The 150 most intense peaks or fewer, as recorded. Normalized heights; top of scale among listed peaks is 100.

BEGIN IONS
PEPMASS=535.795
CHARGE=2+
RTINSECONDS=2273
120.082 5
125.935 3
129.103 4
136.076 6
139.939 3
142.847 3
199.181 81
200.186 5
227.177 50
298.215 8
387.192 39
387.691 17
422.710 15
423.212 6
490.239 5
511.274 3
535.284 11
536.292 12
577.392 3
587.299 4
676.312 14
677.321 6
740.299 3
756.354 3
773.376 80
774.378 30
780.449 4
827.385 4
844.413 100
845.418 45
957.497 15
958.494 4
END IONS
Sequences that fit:
- IIAPWREW (prob. 99%)
Elemental formula: C53H75N13O11
Monoisotopic mass: 1069.5709 Da
Cleavages seen: 4 of 7
Specificity: one end was not made by the enzyme
Order taken from the database: P4-W5, R6-W8
Fragment annotation: a2 (199.181) | a2 isotope (200.186) | b2 (227.177) | b3 (298.215) | y5 2+ (387.192) | y5 2+ isotope (387.691) | y6 2+ (422.710) | y6 2+ isotope (423.212) | y3 (490.239) | y5-NH3 (756.354) | y5 (773.376) | y5 isotope (774.378) | y6-NH3 (827.385) | y6 (844.413) | y6 isotope (845.418) | y7 (957.497) | y7 isotope (958.494)

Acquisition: The sample originates from Desulfofundulus sp. TPOSR. Sample details: strain: TPOSR (DSM 110707); genome: GCF_011393055.1; material: cells; treatment: lactate (20 mM) as electron donor; time: mid-exponential phase. Digestion enzyme: trypsin. MS2 spectra: HCD, acquired on Orbitrap Exploris 480.